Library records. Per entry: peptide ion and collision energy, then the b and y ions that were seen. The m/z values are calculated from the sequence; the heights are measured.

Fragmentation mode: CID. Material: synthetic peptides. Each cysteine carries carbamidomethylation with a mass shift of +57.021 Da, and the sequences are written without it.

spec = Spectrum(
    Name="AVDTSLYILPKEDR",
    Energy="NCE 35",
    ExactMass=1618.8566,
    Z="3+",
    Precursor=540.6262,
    peakList=[(171.113, 42, "b2"), (175.119, 2, "y1"), (274.145, 1, "y4++"), (286.140, 11, "b3"), (290.146, 3, "y2"), (322.672, 4, "y5++"), (379.214, 22, "y6++"), (387.187, 15, "b4"), (419.188, 1, "y3"), (435.756, 3, "y7++"), (474.219, 12, "b5"), (517.287, 46, "y8++"), (573.830, 65, "y9++"), (587.304, 7, "b6"), (617.346, 62, "y10++"), (644.336, 3, "y5"), (665.866, 1, "b12++"), (667.869, 88, "y11++"), (725.383, 999, "y12++"), (750.367, 2, "b7"), (757.420, 2, "y6"), (774.917, 10, "y13++"), (863.451, 7, "b8"), (870.504, 1, "y7"), (976.535, 2, "b9")]
)

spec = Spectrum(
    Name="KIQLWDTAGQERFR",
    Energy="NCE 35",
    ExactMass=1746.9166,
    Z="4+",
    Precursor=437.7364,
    peakList=[(160.101, 32, "y3+++"), (175.119, 46, "y1"), (203.115, 3, "y4+++"), (239.648, 28, "y3++"), (242.168, 139, "b4++"), (242.186, 139, "b2"), (288.488, 48, "y7+++"), (304.169, 35, "y4++"), (322.170, 315, "y8+++"), (322.187, 315, "y2"), (335.208, 999, "b5++"), (360.512, 195, "y9+++"), (368.198, 28, "y5++"), (370.245, 316, "b3"), (392.721, 151, "b6++"), (396.709, 787, "y6++"), (422.539, 273, "y10+++"), (432.228, 195, "y7++"), (443.245, 103, "b7++"), (460.234, 242, "y11+++"), (478.288, 21, "y3"), (478.764, 224, "b8++"), (482.752, 424, "y8++"), (483.329, 982, "b4"), (502.920, 45, "y12+++"), (507.274, 42, "b9++"), (525.276, 38, "b13+++"), (540.265, 869, "y9++"), (540.615, 811, "y13+++"), (571.304, 24, "b10++"), (607.331, 11, "y4"), (633.305, 61, "y10++"), (669.408, 156, "b5"), (735.390, 2, "y5"), (753.876, 1, "y12++"), (784.435, 65, "b6"), (787.410, 2, "b13++"), (792.411, 1, "y6"), (810.418, 11, "y13++"), (863.448, 1, "y7"), (885.483, 12, "b7"), (956.520, 1, "b8")]
)

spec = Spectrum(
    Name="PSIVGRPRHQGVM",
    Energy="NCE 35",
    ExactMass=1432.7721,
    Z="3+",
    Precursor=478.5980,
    peakList=[(150.058, 28, "y1"), (185.092, 50, "b2"), (249.127, 16, "y2"), (286.136, 2, "y5++"), (298.176, 26, "b3"), (305.687, 18, "b6++"), (306.148, 18, "y3"), (354.214, 3, "b7++"), (364.187, 6, "y6++"), (397.245, 36, "b4"), (412.713, 14, "y7++"), (432.264, 24, "b8++"), (434.207, 32, "y4"), (454.266, 12, "b5"), (490.764, 7, "y8++"), (500.794, 29, "b9++"), (519.275, 119, "y9++"), (564.823, 29, "b10++"), (568.809, 526, "y10++"), (571.266, 20, "y5"), (593.334, 157, "b11++"), (610.367, 5, "b6"), (625.351, 999, "y11++"), (642.868, 546, "b12++"), (668.867, 622, "y12++"), (707.420, 2, "b7"), (727.367, 2, "y6"), (824.420, 15, "y7"), (863.521, 2, "b8")]
)

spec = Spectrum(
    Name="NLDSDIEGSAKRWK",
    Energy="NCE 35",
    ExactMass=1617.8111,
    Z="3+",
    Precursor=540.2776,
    peakList=[(167.100, 1, "y2++"), (228.134, 112, "b2"), (245.150, 2, "y3++"), (309.198, 3, "y4++"), (333.192, 2, "y2"), (343.161, 14, "b3"), (388.232, 5, "y6++"), (416.743, 21, "y7++"), (430.193, 5, "b4"), (481.264, 21, "y8++"), (489.293, 6, "y3"), (537.806, 1, "y9++"), (545.220, 3, "b5"), (565.770, 1, "b11++"), (595.320, 29, "y10++"), (617.388, 1, "y4"), (638.836, 119, "y11++"), (643.820, 2, "b12++"), (658.304, 2, "b6"), (688.425, 99, "y5"), (696.349, 999, "y12++"), (736.860, 10, "b13++"), (752.891, 65, "y13++"), (775.457, 16, "y6"), (787.347, 2, "b7"), (832.479, 4, "y7"), (844.368, 1, "b8"), (931.400, 1, "b9"), (961.521, 1, "y8"), (1002.437, 1, "b10")]
)

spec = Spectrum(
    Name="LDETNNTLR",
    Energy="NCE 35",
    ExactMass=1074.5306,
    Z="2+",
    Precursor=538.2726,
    peakList=[(175.119, 185, "y1"), (229.118, 489, "b2"), (252.150, 3, "y4++"), (288.203, 241, "y2"), (309.172, 6, "y5++"), (358.161, 206, "b3"), (389.251, 316, "y3"), (424.217, 281, "y7++"), (459.209, 197, "b4"), (481.731, 64, "y8++"), (503.294, 289, "y4"), (573.251, 86, "b5"), (617.337, 572, "y5"), (687.294, 85, "b6"), (718.384, 764, "y6"), (788.342, 50, "b7"), (847.427, 999, "y7"), (901.426, 123, "b8"), (962.454, 268, "y8")]
)

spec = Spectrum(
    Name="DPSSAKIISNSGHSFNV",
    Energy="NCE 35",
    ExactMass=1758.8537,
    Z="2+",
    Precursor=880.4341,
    peakList=[(300.119, 4, "b3"), (379.198, 4, "y3"), (387.151, 3, "b4"), (431.196, 1, "y8++"), (450.245, 1, "b9++"), (458.188, 16, "b5"), (466.230, 7, "y4"), (507.267, 1, "b10++"), (531.254, 1, "y10++"), (579.293, 2, "b12++"), (586.283, 19, "b6"), (603.289, 20, "y5"), (647.823, 33, "b13++"), (651.844, 5, "y12++"), (660.310, 23, "y6"), (687.362, 6, "y13++"), (691.339, 30, "b14++"), (699.367, 63, "b7"), (730.878, 28, "y14++"), (747.342, 62, "y7"), (764.873, 139, "b15++"), (774.394, 28, "y15++"), (812.451, 107, "b8"), (821.895, 144, "b16++"), (822.921, 999, "y16++"), (861.385, 32, "y8"), (899.483, 18, "b9"), (948.417, 153, "y9"), (1013.526, 16, "b10"), (1061.501, 96, "y10"), (1100.558, 12, "b11"), (1157.580, 25, "b12"), (1174.585, 62, "y11"), (1294.639, 25, "b13"), (1302.680, 24, "y12"), (1373.717, 9, "y13"), (1381.671, 7, "b14"), (1460.749, 6, "y14"), (1528.739, 2, "b15"), (1547.781, 3, "y15"), (1642.782, 1, "b16"), (1644.834, 1, "y16")]
)